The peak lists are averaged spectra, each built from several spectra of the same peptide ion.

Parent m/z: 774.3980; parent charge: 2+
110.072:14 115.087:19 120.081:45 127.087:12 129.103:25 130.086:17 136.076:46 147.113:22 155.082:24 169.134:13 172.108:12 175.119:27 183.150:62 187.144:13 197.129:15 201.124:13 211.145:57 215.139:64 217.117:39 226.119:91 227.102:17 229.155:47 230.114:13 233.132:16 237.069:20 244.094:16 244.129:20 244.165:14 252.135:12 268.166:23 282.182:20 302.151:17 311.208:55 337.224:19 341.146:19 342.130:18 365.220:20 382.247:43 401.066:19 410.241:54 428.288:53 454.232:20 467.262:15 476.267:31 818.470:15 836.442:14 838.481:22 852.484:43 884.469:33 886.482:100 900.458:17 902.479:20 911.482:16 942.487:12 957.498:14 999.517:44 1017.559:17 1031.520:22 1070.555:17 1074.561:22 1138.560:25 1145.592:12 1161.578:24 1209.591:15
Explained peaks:
175.119	y1
476.267	y4
886.482	y8
1138.560	y10
1209.591	y11
226.119	b3
410.241	b5
467.262	b6
957.498	b10
382.247	a5
268.166	internal-GPL
282.182	internal-PLA
302.151	internal-MGI
136.076	immonium Y
Shortlist:
  AGPLAGY(diox)PVVDMGIR	almost certain, 99%
Calculated monoisotopic mass: 1546.7814 Da; Bonds covered: 8 of 14; Order not shown by the fragments: A1-P3, P8-V10, M12-I14

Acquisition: The sample derives from Escherichia coli. The fragmentation method was HCD.